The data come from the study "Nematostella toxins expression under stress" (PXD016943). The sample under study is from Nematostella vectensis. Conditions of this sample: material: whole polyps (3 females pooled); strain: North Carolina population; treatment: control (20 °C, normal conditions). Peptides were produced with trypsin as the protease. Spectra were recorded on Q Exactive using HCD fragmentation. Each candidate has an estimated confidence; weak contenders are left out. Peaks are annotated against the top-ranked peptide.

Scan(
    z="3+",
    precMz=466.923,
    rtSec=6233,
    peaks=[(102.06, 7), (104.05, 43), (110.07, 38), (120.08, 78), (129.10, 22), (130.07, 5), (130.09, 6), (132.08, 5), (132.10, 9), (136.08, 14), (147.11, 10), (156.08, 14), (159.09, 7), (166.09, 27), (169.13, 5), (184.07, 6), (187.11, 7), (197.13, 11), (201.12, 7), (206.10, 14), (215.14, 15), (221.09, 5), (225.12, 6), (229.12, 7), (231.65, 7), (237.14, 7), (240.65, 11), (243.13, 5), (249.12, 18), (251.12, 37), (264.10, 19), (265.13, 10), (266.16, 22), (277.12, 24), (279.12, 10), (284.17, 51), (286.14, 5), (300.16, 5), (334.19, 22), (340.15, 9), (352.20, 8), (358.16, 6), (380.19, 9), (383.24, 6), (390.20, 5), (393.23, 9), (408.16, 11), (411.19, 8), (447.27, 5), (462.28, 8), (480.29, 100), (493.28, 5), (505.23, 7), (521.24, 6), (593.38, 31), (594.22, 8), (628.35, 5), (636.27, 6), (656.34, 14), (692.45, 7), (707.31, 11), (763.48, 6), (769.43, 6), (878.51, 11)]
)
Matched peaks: immonium E at 102.06, immonium M at 104.05, immonium H at 110.07, immonium F at 120.08, y1-H2O at 129.10, y1-NH3 at 130.09, y1 at 147.11, int PV-CO at 169.13, int PV at 197.13, int LD-CO at 201.12, int EL-CO at 215.14, int EL-H2O at 225.12, int LD at 229.12, int VH at 237.14, y4++ at 240.65, int EL at 243.13, int FE-CO at 249.12, a2 at 251.12, y2-H2O at 266.16, int FE at 277.12, b2 at 279.12, y2 at 284.17, int DAV at 286.14, int LDA at 300.16, int PVH at 334.19, int ELD-H2O at 340.15, int ELD at 358.16, y3 at 383.24, int FEL at 390.20, b3 at 408.16, int IPVH at 447.27, y4-H2O at 462.28, y4 at 480.29, int FELD at 505.23, b4 at 521.24, y5 at 593.38, b5 at 636.27, y6 at 692.45, b6 at 707.31, y7 at 763.48, y8 at 878.51
Rank 1: MFELDAVIPVHK
Assignment confidence: 99%
Other possibilities: none found
Mods: none; Explained intensity: 76%; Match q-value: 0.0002; Protein: C2 domain-containing protein (NEMVEDRAFT_v1g98802, A7RZG6)